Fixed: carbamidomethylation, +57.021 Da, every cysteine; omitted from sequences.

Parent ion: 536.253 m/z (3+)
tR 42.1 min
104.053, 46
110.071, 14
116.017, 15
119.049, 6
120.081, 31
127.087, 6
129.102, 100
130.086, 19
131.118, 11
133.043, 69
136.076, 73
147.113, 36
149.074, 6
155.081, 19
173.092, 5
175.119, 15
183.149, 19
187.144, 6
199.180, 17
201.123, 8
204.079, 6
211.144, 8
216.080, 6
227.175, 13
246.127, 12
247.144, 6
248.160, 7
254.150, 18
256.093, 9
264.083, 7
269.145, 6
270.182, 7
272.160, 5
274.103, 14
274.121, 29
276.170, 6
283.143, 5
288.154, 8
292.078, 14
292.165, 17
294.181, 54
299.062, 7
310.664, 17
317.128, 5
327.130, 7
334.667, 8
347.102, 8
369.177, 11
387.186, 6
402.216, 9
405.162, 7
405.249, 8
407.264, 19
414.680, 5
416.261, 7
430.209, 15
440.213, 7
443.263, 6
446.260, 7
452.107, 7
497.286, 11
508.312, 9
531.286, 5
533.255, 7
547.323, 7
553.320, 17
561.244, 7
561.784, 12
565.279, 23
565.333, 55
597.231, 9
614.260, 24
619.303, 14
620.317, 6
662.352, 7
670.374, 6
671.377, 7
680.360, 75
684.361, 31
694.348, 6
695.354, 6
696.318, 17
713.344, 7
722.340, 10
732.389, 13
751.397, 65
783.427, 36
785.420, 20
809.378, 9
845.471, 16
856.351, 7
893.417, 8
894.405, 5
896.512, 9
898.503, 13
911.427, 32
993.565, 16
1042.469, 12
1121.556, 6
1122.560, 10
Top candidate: YKLCMCADGTLFK, 99%
Monoisotopic mass: 1605.7353 Da
Bonds covered: 12 of 12
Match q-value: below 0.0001
Observed mass: 1605.737 Da
Order not shown by the fragments: none
Annotation: y1 (147.113), y2 (294.181), y3 (407.264), y4 (508.312), y5 (565.333), y6 (680.360), y7 (751.397), y8 (911.427), y9 (1042.469), y12 2+ (722.340), b2 (292.165), b3 (405.249), b4 (565.279), b4 2+ (283.143), b5 (696.318), b6 (856.351), y1-H2O (129.102), y1-NH3 (130.086), y2-H2O (276.170), y5-H2O (547.323), y6-H2O (662.352), y8-H2O (893.417), y8-NH3 (894.405), int. LC-CO (246.127), int. GTL-H2O (254.150), int. DGT-H2O (256.093), int. CM-CO (264.083), int. GTL (272.160), int. DGT (274.103), int. LC (274.121), int. CM (292.078), int. CAD (347.102), int. DGTL (387.186), int. KLC (402.216), int. LCM (405.162), int. CMC (452.107), int. KLCM (533.255), imm. M (104.053), imm. F (120.081), imm. C(cam) (133.043), imm. Y (136.076)

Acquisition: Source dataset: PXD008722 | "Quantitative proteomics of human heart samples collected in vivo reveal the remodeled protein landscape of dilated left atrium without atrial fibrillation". In terms of species, the sample is from Homo sapiens. Experimental condition: material: right atrium biopsy; clinical group: mitral valve regurgitation; fraction: 5. For digestion, trypsin was used. Measured on Q Exactive (HCD).